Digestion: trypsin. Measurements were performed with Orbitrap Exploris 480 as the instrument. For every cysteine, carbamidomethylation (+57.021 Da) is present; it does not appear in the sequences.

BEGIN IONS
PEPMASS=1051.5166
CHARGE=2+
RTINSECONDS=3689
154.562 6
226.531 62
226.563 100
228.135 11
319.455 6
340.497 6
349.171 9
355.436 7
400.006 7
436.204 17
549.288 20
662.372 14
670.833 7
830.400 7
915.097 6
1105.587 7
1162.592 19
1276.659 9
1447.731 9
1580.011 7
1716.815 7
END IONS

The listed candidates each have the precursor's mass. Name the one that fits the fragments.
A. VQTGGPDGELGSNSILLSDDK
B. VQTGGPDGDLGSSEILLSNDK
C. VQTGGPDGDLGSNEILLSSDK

The peptide is VQTGGPDGDLGSNEILLSSDK (C). Matched fragment ions of the b and y series: 4 for A, 6 for B and 10 for C.

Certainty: firm
Annotated peaks:
y(5) 549.288
y(11) 1162.592
y(4) 436.204
y(6) 662.372
b(2) 228.135
y(3) 349.171
y(14) 1447.731
y(17) 1716.815
y(16)++ 830.400
y(10) 1105.587